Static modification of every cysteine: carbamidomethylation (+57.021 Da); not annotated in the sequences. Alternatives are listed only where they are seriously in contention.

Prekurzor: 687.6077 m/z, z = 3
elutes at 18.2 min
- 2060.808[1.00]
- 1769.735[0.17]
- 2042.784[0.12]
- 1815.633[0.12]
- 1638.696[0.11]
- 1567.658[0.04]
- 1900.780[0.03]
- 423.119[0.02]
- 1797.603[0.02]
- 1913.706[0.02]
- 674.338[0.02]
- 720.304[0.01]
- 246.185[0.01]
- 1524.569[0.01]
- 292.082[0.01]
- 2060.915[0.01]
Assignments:
2060.808  parent
1769.735  y14
1815.633  b14
1638.696  y13
1567.658  y12
1900.780  y15
423.119  b3
674.338  y6
720.304  y11^2+
246.185  y2
292.082  b2
Peptide: CMMAQY(ph)NRHDSPEDVK
ID confidence: 90%
Modifications: phosphorylation on Y6
Chemical formula: C80H126N25O31PS3
Calculated mass: 2059.7951 Da
Precursor mass error: +3.0 ppm
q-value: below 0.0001
Source protein: Stress-induced-phosphoprotein 1 (STIP1, P31948)
Residues: 471-486
Measured neutral mass: 2059.801 Da
Residues whose order the peaks leave open: Y6-D10, S11-D14, V15-K16

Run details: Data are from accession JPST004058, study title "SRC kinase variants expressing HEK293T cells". In terms of species, the sample is from Homo sapiens. Recorded for this sample: strain: HEK293T; material: cell lysate; extract: TiO2 phosphopeptide enrichment. Proteins were digested with trypsin.